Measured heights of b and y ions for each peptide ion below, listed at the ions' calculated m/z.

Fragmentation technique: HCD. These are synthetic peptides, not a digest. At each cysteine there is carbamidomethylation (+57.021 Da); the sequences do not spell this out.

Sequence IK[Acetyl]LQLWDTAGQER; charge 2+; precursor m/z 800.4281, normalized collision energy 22
175.119 [50] <y1>
284.197 [970] <b2>
304.162 [120] <y2>
397.281 [460] <b3>
432.220 [80] <y3>
489.242 [290] <y4>
525.340 [370] <b4>
560.279 [150] <y5>
638.424 [530] <b5>
658.833 [120] <y11++>
661.326 [230] <y6>
743.886 [200] <y12++>
776.353 [600] <y7>
824.503 [300] <b6>
939.530 [130] <b7>
962.433 [1000] <y8>
1040.578 [50] <b8>
1075.517 [490] <y9>
1111.615 [120] <b9>
1168.636 [20] <b10>
1203.575 [540] <y10>
1296.695 [70] <b11>
1316.659 [860] <y11>
1425.737 [30] <b12>

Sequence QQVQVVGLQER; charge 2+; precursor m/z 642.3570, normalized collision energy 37
175.119 [460] <y1>
257.124 [330] <b2>
304.162 [90] <y2>
356.193 [250] <b3>
432.220 [150] <y3>
484.251 [20] <b4>
545.304 [110] <y4>
602.326 [910] <y5>
701.394 [1000] <y6>
800.462 [610] <y7>
928.521 [560] <y8>
1027.589 [590] <y9>
1155.648 [30] <y10>

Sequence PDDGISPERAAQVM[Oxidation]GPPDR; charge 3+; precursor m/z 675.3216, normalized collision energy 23
498.219 [250] <b5>
720.357 [375] <y13++>
763.873 [1000] <y14++>
848.925 [125] <y16++>
906.439 [375] <y17++>
963.952 [250] <y18++>

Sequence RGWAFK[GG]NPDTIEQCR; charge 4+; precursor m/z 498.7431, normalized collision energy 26
175.119 [70] <y1>
232.108 [10] <y3++>
296.629 [30] <y4++>
335.150 [110] <y2>
353.171 [40] <y5++>
400.209 [40] <b3>
403.695 [10] <y6++>
429.879 [40] <b10+++>
430.730 [60] <b6++>
463.208 [380] <y3>
467.574 [10] <b11+++>
471.246 [350] <b4>
487.751 [80] <b7++>
509.735 [90] <y8++>
536.278 [20] <b8++>
566.756 [40] <y9++>
592.251 [1000] <y4>
593.791 [130] <b9++>
618.315 [200] <b5>
644.315 [550] <b10++>
687.825 [60] <y10++>
700.857 [80] <b11++>
705.335 [140] <y5>
761.359 [10] <y11++>
806.383 [90] <y6>
860.453 [30] <b6>
921.409 [10] <y7>
974.495 [70] <b7>
1018.462 [30] <y8>
1132.505 [10] <y9>

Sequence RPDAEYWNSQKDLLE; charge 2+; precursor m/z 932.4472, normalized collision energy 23
254.161 [150] <b2>
261.145 [20] <y2>
369.188 [150] <b3>
440.225 [10] <b4>
569.268 [70] <b5>
617.350 [90] <y5>
688.323 [50] <b11++>
732.331 [90] <b6>
745.409 [20] <y6>
745.837 [470] <b12++>
802.379 [690] <b13++>
832.441 [20] <y7>
858.921 [1000] <b14++>
918.410 [130] <b7>
946.484 [40] <y8>
1032.453 [100] <b8>
1119.485 [50] <b9>
1132.563 [20] <y9>
1247.544 [160] <b10>
1295.627 [30] <y10>
1375.639 [30] <b11>
1495.706 [60] <y12>
1610.733 [50] <y13>

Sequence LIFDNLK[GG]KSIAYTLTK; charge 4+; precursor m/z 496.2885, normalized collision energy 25
147.113 [50] <y1>
227.175 [270] <b2>
231.650 [20] <y4++>
248.160 [70] <y2>
313.181 [70] <y5++>
361.245 [100] <y3>
429.587 [40] <b10+++>
462.292 [230] <y4>
498.628 [60] <y12+++>
512.805 [60] <y9++>
585.993 [1000] <y14+++>
587.335 [60] <b9++>
603.314 [70] <b5>
623.688 [240] <y15+++>
625.356 [310] <y5>
633.874 [210] <y10++>
643.877 [60] <b10++>
679.396 [30] <b11++>
690.417 [70] <y11++>
696.393 [450] <y6>
716.398 [30] <b6>
747.438 [210] <y12++>
804.951 [260] <y13++>
809.477 [40] <y7>
811.451 [20] <b13++>
878.486 [100] <y14++>
896.509 [50] <y8>
1024.604 [20] <y9>